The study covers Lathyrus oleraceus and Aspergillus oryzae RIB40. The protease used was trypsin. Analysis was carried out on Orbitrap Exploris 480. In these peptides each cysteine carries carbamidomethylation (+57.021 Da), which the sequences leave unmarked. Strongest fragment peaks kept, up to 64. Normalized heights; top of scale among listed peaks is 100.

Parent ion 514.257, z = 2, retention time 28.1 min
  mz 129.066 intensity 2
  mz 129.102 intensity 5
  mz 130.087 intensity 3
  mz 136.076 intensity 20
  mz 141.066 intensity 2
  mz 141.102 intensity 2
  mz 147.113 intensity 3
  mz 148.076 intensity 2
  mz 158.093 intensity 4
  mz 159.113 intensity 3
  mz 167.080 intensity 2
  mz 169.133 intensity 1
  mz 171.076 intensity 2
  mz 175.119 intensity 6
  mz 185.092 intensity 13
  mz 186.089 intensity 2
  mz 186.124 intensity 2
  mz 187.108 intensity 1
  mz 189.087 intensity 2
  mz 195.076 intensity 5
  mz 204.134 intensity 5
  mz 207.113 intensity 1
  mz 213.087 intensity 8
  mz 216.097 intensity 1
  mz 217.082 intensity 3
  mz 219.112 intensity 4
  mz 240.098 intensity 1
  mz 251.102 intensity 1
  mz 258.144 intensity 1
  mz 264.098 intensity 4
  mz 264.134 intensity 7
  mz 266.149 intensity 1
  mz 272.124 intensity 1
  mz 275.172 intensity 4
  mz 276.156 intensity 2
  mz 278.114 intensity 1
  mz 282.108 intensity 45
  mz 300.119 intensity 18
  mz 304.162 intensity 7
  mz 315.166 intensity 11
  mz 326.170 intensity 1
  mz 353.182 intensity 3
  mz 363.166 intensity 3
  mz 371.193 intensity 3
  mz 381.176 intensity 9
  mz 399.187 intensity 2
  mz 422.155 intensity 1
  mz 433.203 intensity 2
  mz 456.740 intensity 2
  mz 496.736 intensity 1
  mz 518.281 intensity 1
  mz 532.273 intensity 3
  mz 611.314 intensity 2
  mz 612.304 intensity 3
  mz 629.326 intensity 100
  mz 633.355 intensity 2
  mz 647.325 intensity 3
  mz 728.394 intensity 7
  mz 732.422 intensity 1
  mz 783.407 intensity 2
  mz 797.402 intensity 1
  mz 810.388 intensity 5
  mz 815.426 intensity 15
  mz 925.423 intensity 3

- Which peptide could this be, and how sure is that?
  DPSVPVEER (almost certain)

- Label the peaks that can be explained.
  158.093 [y1-NH3], 159.113 [int SV-CO], 175.119 [y1], 185.092 [a2], 187.108 [int SV], 195.076 [b2-H2O], 213.087 [b2], 272.124 [a3], 282.108 [b3-H2O], 300.119 [b3], 304.162 [y2], 315.166 [y5++], 326.170 [int PVE], 371.193 [a4], 381.176 [b4-H2O], 399.187 [b4], 433.203 [y3], 456.740 [y8++], 532.273 [y4], 611.314 [y5-H2O], 612.304 [y5-NH3], 629.326 [y5], 728.394 [y6], 815.426 [y7]